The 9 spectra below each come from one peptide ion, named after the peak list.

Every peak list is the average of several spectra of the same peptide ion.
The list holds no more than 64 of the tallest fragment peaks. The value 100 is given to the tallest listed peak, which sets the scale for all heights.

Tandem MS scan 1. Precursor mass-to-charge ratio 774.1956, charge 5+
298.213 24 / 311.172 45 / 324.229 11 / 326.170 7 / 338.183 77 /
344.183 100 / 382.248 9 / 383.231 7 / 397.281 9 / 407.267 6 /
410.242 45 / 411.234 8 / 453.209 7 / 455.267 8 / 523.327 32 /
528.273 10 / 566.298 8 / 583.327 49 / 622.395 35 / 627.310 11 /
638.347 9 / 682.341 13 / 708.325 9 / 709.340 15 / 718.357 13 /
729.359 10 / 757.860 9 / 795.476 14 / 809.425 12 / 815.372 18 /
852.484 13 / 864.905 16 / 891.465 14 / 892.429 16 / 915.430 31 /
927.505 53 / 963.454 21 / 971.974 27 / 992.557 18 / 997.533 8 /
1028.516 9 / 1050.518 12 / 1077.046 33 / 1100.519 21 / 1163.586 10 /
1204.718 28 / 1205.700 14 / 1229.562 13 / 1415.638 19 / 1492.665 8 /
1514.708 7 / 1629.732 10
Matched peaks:
338.183	y2+ +YR
453.209	y3+ +D
566.298	y4+ +I
729.359	y5+ +Y
892.429	y6+ +Y
963.454	y7+ +A
1100.519	y8+ +H
1229.562	y9+ +E
1415.638	y10+ +W
708.325	y10++
1514.708	y11+ +V
757.860	y11++
1629.732	y12+ +D
815.372	y12++
864.905	y13++ +V
915.430	y14++ +T
971.974	y15++ +L
1028.516	y16++ +L
1077.046	y17++ +P
718.357	y17+++
298.213	b3+ +LAI
397.281	b4+ +V
997.533	b11-H2O+
324.229	internal PLL
383.231	internal ATPL
528.273	internal PLTTD
Possible peptides: {"LAIVSTSNAGTPLTTDATPLLTVDVWEHAYYIDYR": 0.99}
Modified residues: none
Order not shown by the fragments: L1-I3, S5-T18, Y34-R35

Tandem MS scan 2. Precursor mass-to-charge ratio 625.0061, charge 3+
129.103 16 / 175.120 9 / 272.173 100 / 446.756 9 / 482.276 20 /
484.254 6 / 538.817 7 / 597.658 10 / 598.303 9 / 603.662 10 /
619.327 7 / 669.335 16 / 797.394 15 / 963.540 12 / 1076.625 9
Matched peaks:
175.120	y1+ +R
272.173	y2+ +P
484.254	y4+ +PD
598.303	y5+ +N
669.335	y6+ +A
797.394	y7+ +Q
446.756	b9++
963.540	b10+ +A
482.276	b10++
1076.625	b11+ +L
538.817	b11++
Possible peptides: {"KIVAHGSAQALQANPDPR": 0.90}
Modified residues: none
Order not shown by the fragments: K1-Q9, P15-D16

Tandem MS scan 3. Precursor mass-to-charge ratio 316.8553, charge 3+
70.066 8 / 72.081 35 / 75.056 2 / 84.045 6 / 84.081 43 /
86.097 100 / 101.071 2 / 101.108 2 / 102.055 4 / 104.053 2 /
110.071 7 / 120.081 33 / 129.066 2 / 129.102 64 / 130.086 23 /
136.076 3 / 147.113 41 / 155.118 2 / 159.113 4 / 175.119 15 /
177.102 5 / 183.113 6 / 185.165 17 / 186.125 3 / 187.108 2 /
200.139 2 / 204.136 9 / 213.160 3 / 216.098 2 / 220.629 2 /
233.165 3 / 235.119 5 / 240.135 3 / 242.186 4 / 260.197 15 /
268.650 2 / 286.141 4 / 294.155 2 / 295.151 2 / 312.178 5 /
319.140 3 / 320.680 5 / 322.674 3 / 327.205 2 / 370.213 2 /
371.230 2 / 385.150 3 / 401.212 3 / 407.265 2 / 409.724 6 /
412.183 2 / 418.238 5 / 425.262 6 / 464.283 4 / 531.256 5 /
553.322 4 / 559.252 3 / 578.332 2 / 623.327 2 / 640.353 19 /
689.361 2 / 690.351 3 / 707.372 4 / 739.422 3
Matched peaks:
147.113	y1+ +K
260.197	y2+ +I
407.265	y3+ +F
204.136	y3++
464.283	y4+ +G
578.332	y5+ +N
707.372	y6+ +E
418.238	y7++ +K
242.186	b2+ +LK
371.230	b3+ +E
689.361	b6+ +NGF
129.102	y1-H2O+
130.086	y1-NH3+
690.351	y6-NH3+
409.724	y7-NH3++
319.140	internal NGF
84.045	Imm-E-H2O
84.081	Imm-K-NH3
86.097	Imm-L/I
101.108	Imm-K
102.055	Imm-E
120.081	Imm-F
Possible peptides: {"LKENGFIK": 0.99}
Modified residues: none
Order not shown by the fragments: none

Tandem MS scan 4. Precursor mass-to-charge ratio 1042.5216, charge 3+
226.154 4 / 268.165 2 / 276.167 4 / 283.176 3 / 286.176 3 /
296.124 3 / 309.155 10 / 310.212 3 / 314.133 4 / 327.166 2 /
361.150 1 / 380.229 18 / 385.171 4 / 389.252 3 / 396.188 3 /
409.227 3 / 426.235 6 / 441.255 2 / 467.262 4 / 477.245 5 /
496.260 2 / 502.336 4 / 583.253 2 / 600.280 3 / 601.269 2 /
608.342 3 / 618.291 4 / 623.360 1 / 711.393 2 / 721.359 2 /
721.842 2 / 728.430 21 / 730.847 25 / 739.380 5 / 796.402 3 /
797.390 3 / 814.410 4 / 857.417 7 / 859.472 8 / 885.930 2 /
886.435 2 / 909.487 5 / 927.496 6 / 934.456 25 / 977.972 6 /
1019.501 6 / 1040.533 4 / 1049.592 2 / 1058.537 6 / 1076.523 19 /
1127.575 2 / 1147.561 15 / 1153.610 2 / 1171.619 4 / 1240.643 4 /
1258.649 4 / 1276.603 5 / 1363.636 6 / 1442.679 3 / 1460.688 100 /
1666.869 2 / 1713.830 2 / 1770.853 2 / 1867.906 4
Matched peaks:
276.167	y2+ +TR
389.252	y3+ +L
502.336	y4+ +L
728.430	y6+ +PE
859.472	y7+ +M
1019.501	y8+ +C(cam)
1076.523	y9+ +G
1147.561	y10+ +A
1276.603	y11+ +E
1363.636	y12+ +S
1460.688	y13+ +P
730.847	y13++
1713.830	y16+ +PGV
857.417	y16++
1770.853	y17+ +G
885.930	y17++
1867.906	y18+ +P
934.456	y18++
977.972	y19++ +S
286.176	b3+ +LAT
618.291	b6+ +MSN
814.410	b8+ +PV
927.496	b9+ +L
1058.537	b10+ +M
1171.619	b11+ +L
1258.649	b12+ +S
1442.679	y13-H2O+
721.842	y13-H2O++
268.165	b3-H2O+
600.280	b6-H2O+
601.269	b6-NH3+
796.402	b8-H2O+
797.390	b8-NH3+
909.487	b9-H2O+
1040.533	b10-H2O+
1153.610	b11-H2O+
1240.643	b12-H2O+
296.124	internal PSE-H2O
309.155	internal PGPG
310.212	internal PVL
314.133	internal PSE
385.171	internal PSEA
441.255	internal PVLM
886.435	y17++ M+1
Possible peptides: {"LATMSNPVLMLSPGPGVPSEAGC(cam)MPELLTR": 0.99}
Modified residues: carbamidomethylation on C23
Order not shown by the fragments: L1-T3, M4-N6, P7-V8, P15-V17, P25-E26, T29-R30

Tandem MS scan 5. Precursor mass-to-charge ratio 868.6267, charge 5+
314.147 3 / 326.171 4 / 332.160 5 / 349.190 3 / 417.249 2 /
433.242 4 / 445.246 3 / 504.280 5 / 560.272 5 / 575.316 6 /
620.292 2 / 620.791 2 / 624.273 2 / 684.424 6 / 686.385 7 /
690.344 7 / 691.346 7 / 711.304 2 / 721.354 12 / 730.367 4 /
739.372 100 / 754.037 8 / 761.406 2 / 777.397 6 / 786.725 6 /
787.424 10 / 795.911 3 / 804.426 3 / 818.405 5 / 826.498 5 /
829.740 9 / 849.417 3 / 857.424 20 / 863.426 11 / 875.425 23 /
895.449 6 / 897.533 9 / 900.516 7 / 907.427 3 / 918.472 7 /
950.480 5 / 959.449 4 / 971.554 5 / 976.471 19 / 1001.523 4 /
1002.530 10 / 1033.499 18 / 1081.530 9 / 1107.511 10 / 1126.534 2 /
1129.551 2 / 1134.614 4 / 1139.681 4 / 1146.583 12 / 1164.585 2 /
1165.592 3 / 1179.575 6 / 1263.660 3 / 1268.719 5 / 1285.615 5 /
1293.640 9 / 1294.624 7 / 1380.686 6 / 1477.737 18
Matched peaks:
433.242	y4+
504.280	y5+ +A
575.316	y6+ +A
690.344	y7+ +D
818.405	y8+ +Q
875.425	y9+ +G
976.471	y10+ +T
1107.511	y11+ +M
1081.530	b19++
721.354	b19+++
1179.575	b21++ +PV
786.725	b21+++
829.740	b22+++ +E
1294.624	b23++ +T
863.426	b23+++
857.424	y9-H2O+
959.449	y10-NH3+
1285.615	b23-H2O++
326.171	internal PVE
Possible peptides: {"LHVDEAMMDEIKQVHASINPVETLFVVDAMTGQDAANTAK": 0.90}
Modified residues: none
Order not shown by the fragments: L1-N19, P20-V21, L24-A29, N37-K40

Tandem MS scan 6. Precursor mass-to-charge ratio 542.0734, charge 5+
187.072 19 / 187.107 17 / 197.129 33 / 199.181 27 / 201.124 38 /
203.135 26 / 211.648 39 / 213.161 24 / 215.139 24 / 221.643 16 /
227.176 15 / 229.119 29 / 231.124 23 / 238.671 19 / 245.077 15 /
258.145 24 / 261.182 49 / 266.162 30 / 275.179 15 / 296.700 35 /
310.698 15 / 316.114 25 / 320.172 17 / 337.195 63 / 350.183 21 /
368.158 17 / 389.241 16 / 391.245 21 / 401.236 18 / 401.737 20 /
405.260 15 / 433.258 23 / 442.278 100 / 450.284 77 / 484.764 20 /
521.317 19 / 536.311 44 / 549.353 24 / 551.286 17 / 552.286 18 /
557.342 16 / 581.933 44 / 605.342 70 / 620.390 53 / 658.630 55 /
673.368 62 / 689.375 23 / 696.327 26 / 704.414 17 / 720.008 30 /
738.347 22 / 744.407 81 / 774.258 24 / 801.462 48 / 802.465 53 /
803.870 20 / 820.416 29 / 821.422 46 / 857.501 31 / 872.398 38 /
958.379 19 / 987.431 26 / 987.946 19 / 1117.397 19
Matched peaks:
389.241	y3+ +IEK
536.311	y4+ +F
673.368	y5+ +H
744.407	y6+ +A
551.286	y9++ +DEL
738.347	y12++ +C(cam)DV
803.870	y13++ +M
872.398	y14++ +H
581.933	y14+++
658.630	y16+++ +TE
720.008	y18+++ +AI
266.162	b2+ +KH
337.195	b3+ +A
450.284	b4+ +I
549.353	b5+ +V
275.179	b5++
620.390	b6+ +A
310.698	b6++
258.145	y2-H2O+
484.764	y8-H2O++
320.172	b3-NH3+
433.258	b4-NH3+
197.129	internal IT-H2O
213.161	internal IV
215.139	internal IT
245.077	internal DE
368.158	internal TEH
Possible peptides: {"KHAIVAITEHMC(cam)DVDELAHFIEK": 0.99}
Modified residues: carbamidomethylation on C12
Order not shown by the fragments: K1-H2, T8-E9, C12-V14, D15-L17, I21-K23

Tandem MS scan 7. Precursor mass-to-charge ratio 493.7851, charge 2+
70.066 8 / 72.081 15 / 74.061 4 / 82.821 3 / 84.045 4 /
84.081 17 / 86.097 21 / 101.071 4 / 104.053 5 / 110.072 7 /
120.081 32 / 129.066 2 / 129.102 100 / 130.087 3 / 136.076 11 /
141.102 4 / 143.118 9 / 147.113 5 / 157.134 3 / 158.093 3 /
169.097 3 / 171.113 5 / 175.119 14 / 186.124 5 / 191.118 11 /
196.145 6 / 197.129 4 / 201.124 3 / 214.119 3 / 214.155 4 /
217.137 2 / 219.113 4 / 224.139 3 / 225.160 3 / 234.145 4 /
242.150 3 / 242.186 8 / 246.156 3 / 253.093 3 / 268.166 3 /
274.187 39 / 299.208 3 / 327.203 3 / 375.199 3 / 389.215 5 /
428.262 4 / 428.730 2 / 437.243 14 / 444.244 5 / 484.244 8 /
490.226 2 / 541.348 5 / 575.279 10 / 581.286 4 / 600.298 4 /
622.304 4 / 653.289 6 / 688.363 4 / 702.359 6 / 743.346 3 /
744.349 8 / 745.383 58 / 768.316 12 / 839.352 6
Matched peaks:
175.119	y1+ +R
274.187	y2+ +V
389.215	y3+ +D
575.279	y5+ +AD
688.363	y6+ +I
745.383	y7+ +G
437.243	y8++ +K
242.186	b2+ +LK
299.208	b3+ +G
158.093	y1-NH3+
428.730	y8-NH3++
225.160	b2-NH3+
242.150	internal GIA
72.081	Imm-V
84.081	Imm-K-NH3
86.097	Imm-L/I
Possible peptides: {"LKGIADDVR": 0.99}
Modified residues: none
Order not shown by the fragments: A5-D6

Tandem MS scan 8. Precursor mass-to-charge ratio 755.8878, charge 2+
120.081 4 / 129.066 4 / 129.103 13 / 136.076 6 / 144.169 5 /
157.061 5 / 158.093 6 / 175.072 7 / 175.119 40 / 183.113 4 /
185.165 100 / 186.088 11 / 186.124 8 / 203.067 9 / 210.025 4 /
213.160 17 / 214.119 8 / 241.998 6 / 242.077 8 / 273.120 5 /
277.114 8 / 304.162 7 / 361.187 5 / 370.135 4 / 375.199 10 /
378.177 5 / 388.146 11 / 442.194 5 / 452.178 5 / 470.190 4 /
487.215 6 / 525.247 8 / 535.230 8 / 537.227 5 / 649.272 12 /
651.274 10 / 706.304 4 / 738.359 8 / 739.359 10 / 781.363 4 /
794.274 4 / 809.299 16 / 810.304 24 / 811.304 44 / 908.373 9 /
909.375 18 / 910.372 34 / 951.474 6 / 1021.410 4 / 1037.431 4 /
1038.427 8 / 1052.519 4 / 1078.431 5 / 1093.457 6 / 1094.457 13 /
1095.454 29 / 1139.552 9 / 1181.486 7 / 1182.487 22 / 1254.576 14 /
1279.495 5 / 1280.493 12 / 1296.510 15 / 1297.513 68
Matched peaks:
175.119	y1+ +R
304.162	y2+ +E
361.187	y3+ +G
781.363	y6+ +C(cam)FI
951.474	y8+ +GI
1052.519	y9+ +T
1139.552	y10+ +S
1254.576	y11+ +D
158.093	y1-NH3+
120.081	Imm-F
Possible peptides: {"KKDSTGIC(cam)FIGER": 0.90}
Modified residues: carbamidomethylation on C8
Order not shown by the fragments: G6-I7, C8-I10

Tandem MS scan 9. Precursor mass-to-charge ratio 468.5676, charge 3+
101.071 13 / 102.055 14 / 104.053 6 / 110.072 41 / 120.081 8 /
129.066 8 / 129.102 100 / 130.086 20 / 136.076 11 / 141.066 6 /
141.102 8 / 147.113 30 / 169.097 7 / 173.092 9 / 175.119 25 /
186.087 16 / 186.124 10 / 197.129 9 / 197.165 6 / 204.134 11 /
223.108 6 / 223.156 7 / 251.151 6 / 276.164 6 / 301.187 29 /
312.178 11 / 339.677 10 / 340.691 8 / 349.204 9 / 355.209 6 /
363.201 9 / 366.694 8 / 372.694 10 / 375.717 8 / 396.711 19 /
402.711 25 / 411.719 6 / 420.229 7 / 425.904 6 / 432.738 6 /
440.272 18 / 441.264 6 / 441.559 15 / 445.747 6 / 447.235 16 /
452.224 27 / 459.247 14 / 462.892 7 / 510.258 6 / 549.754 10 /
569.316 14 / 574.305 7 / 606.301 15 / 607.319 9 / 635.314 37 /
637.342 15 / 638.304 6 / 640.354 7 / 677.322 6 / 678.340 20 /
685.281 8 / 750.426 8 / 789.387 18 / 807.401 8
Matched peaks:
147.113	y1+ +K
440.272	y3+ +HR
569.316	y4+ +E
640.354	y5+ +A
638.304	y10++
129.102	y1-H2O+
130.086	y1-NH3+
606.301	y10-CH4SO++
447.235	parent-CH4SO+++
462.892	parent-NH3+++
102.055	Imm-E
104.053	Imm-M
110.072	Imm-H
Possible peptides: {"KLNM(ox)M(ox)NAEHRK": 0.99}
Modified residues: oxidation on M4 and oxidation on M5
Order not shown by the fragments: L2-N6, H9-R10

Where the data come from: Sample organism: Escherichia coli. Fragmentation was carried out by HCD.